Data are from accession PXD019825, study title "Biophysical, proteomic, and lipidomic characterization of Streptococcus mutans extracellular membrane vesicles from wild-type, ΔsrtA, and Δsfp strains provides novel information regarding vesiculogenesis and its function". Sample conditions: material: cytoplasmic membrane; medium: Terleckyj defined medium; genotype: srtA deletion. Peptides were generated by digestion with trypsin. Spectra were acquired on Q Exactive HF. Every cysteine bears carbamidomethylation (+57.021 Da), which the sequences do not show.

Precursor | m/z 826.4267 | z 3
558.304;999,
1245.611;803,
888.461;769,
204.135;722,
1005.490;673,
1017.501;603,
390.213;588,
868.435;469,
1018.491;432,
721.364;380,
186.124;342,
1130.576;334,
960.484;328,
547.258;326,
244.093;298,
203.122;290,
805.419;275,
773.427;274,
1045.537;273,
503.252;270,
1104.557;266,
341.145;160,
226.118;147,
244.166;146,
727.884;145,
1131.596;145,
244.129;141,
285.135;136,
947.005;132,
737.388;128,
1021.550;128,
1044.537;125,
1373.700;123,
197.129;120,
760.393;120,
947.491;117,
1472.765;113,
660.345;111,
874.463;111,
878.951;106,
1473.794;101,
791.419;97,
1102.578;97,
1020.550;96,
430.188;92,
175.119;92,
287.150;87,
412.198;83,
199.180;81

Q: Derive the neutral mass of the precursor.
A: 2476.258 Da, obtained as 3 × (m/z − 1.00728).

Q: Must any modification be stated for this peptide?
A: No reportable modification.

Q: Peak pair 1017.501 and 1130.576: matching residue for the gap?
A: The distance between the peaks is 113.075, which fits the residue mass of leucine or isoleucine (L/I), 113.084.

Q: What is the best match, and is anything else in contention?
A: FRQDILDEIDKVHFYPAWGK
Probability: 99%

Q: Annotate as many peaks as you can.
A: 204.135 = y2 +GK; 390.213 = y3 +W; 558.304 = y5 +PA; 721.364 = y6 +Y; 868.435 = y7 +F; 1005.490 = y8 +H; 503.252 = y8(2+); 1104.557 = y9 +V; 547.258 = b4; 660.345 = b5 +I; 773.427 = b6 +L; 888.461 = b7 +D; 1017.501 = b8 +E; 1130.576 = b9 +I; 1245.611 = b10 +D; 1373.700 = b11 +K; 1472.765 = b12 +V; 805.419 = b13(2+) +H; 878.951 = b14(2+) +F; 960.484 = b15(2+) +Y; 1044.537 = b17(2+) +PA; 186.124 = y2-H2O; 287.150 = b2-NH3; 727.884 = b12-H2O(2+); 244.093 = int. QD; 244.129 = int. DK; 285.135 = int. HF; 412.198 = int. PAWG